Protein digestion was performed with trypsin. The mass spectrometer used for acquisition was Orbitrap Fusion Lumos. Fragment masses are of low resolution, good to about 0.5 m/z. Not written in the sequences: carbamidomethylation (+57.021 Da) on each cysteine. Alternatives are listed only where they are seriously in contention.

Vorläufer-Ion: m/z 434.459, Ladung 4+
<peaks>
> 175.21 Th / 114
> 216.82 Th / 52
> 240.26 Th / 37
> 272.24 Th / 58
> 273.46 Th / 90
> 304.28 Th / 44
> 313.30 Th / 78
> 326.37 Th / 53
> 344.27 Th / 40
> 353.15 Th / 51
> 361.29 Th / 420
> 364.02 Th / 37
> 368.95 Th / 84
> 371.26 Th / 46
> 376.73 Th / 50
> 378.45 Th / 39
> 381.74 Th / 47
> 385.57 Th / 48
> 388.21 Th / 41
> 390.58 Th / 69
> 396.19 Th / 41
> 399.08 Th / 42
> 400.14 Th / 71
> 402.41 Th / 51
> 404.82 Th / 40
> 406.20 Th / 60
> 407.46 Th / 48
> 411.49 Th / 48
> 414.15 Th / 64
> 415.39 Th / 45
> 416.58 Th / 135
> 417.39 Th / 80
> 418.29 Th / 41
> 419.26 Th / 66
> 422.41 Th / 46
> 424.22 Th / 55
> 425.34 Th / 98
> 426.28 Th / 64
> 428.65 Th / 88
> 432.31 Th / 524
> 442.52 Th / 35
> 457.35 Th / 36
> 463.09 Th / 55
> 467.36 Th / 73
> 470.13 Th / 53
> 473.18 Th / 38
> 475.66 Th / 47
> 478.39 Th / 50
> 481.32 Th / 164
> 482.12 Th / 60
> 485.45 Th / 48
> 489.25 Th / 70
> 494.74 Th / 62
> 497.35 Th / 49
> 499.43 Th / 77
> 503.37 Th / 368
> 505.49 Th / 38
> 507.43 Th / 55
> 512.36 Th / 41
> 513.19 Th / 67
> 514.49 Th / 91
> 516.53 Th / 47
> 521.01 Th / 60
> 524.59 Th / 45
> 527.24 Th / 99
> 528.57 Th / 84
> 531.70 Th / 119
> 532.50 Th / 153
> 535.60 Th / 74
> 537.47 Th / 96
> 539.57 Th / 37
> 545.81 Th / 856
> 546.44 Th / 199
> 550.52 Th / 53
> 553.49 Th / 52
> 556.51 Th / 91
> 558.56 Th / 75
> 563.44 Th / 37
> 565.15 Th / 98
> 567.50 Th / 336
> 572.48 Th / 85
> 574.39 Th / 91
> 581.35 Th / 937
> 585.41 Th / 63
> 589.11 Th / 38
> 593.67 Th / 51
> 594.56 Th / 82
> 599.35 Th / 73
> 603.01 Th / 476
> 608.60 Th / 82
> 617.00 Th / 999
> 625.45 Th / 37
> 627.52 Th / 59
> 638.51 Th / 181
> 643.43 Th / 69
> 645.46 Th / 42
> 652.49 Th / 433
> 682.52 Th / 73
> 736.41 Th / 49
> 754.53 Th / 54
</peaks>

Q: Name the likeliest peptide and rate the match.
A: NRFREEEEAAAAGER
P(correct): 0.99

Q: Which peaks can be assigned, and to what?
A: 175.21 (y1+), 304.28 (y2+), 361.29 (y3+), 432.31 (y4+), 481.32 (b7++), 503.37 (y5+), 545.81 (b8++), 572.48 (b9-H2O++ or y11-H2O++), 574.39 (y6+ or b4+), 581.35 (y11++ or b9++), 617.00 (b10++), 645.46 (y7+), 652.49 (b11++)

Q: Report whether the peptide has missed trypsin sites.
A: Yes; the enzyme missed 2, after R2 and R4.